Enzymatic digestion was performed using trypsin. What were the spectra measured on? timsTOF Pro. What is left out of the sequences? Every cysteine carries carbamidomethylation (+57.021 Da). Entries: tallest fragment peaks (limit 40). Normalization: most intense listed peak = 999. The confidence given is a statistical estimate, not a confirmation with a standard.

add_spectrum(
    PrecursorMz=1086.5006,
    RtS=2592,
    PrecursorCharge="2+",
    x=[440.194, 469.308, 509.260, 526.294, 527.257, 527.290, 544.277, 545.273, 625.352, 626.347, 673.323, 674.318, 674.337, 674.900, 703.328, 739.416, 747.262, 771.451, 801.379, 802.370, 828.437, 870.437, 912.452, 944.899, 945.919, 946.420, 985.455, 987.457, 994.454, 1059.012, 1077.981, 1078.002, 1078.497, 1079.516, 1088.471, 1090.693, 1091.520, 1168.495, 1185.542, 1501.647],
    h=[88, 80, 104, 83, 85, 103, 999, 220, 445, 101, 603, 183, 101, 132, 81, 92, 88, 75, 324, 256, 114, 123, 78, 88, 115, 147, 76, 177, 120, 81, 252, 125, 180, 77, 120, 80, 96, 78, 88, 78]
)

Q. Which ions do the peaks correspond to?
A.
mz,ion
544.277,y5
673.323,y6 +E
801.379,y7 +Q
987.457,y8 +W
944.899,y16²⁺
994.454,y17²⁺ +V
526.294,b5
625.352,b6 +V
739.416,b7 +N
870.437,b8 +M
1185.542,b11 +DEA
527.257,y5-NH3
985.455,y17-H2O²⁺
509.260,b5-NH3
1078.002,precursor-NH3²⁺
1078.497,precursor-NH3²⁺ 13C

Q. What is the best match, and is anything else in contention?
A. ALVQNVNMDEAWQEPGQSR (confidence 99%)

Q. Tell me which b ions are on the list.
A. b5, b6, b7, b8 and b11.

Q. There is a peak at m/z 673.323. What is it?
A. The ion at m/z 673.323 is y6, corresponding to the last 6 residues (EPGQSR), charge 1+.